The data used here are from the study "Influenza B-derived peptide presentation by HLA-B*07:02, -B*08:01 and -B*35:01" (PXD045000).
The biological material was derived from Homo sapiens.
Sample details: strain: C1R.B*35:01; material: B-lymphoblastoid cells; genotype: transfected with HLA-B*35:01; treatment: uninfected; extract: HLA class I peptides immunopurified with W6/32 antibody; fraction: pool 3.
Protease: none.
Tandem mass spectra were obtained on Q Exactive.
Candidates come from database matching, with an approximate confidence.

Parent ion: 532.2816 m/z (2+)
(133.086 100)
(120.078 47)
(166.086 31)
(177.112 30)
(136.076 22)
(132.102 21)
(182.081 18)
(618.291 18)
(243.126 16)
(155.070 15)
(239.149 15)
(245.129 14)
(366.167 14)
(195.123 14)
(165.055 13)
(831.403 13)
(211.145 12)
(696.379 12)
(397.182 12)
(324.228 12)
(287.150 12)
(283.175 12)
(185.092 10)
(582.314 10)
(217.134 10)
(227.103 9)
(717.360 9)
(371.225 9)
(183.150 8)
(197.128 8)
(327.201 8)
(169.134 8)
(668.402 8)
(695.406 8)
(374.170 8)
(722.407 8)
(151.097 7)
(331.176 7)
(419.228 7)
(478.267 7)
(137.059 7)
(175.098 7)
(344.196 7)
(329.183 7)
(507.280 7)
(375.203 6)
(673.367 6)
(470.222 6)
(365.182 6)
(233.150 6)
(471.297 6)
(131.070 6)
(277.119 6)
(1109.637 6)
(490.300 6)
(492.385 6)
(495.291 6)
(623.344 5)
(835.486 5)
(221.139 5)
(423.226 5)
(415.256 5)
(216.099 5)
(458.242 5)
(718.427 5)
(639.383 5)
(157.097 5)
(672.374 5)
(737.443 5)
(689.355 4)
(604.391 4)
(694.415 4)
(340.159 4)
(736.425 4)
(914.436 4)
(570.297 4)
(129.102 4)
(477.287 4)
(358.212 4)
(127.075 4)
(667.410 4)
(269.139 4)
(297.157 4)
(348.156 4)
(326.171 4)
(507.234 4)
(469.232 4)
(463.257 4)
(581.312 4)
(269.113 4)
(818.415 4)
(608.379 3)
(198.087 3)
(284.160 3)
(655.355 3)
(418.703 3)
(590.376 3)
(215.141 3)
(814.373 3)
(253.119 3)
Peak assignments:
132.10 y1
233.15 y2
245.13 b2
374.17 b3
618.29 b5
717.36 b6
831.40 b7
215.14 y2-H2O
329.18 y3-H2O
672.37 y6-H2O
814.37 b7-NH3
914.44 b8-H2O
217.13 a2
Match: FPEPFVNTL, probability 0.90
Theoretical neutral mass: 1062.5386 Da | Precursor mass error: +9.4 ppm | Backbone bonds with an ion: 6 of 8 | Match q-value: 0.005 | Species: Homo sapiens | Precursor neutral mass: 1062.549 Da | Stretches of unproven order: F1-P2, P4-F5